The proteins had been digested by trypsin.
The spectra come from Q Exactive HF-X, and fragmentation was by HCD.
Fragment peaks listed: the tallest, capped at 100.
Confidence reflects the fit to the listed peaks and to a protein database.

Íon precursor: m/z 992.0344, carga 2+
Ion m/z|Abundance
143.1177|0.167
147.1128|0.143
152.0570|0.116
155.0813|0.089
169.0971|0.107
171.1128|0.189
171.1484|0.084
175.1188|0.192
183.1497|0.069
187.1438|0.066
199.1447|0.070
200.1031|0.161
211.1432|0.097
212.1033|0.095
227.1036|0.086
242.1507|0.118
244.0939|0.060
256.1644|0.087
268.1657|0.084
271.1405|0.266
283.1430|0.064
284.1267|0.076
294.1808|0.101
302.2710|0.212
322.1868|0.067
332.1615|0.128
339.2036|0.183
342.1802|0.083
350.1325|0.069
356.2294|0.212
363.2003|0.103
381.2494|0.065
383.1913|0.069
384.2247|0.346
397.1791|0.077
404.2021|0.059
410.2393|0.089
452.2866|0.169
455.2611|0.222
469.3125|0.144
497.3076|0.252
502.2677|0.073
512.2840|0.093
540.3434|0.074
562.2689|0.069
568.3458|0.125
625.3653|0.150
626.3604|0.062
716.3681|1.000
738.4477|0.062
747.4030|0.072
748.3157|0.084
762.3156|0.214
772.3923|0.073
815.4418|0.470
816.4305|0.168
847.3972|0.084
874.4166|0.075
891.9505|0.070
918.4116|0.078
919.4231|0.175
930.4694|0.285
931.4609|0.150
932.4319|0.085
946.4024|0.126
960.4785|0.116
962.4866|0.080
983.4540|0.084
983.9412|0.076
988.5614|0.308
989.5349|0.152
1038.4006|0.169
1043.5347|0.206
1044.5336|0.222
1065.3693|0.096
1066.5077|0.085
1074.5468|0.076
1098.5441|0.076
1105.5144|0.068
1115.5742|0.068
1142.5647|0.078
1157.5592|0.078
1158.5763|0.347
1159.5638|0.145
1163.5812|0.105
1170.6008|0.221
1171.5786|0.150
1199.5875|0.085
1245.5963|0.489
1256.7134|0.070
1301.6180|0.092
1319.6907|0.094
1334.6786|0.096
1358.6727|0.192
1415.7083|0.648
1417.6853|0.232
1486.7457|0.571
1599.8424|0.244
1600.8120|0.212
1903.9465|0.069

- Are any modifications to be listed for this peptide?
  No modification to report.

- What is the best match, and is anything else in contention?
  * GAAALLAGLSDLDVPANATSR	90%

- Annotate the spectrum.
  175.1188 (y1); 363.2003 (y3); 716.3681 (y7); 815.4418 (y8); 930.4694 (y9); 1043.5347 (y10); 1158.5763 (y11); 1245.5963 (y12); 1358.6727 (y13); 1415.7083 (y14); 1486.7457 (y15); 1599.8424 (y16); 200.1031 (b3); 271.1405 (b4); 384.2247 (b5); 497.3076 (b6); 568.3458 (b7); 625.3653 (b8); 738.4477 (b9); 356.2294 (a5); 469.3125 (a6); 143.1177 (int GL-28); 169.0971 (int PA); 171.1128 (int GL); 242.1507 (int LAG); 256.1644 (int AAL); 268.1657 (int VPA); 383.1913 (int DVPA); 1044.5336 (y10 M+1)

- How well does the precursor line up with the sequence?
  Computed m/z 992.0289, giving +5.5 ppm error.

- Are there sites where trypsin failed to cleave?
  Count: 0.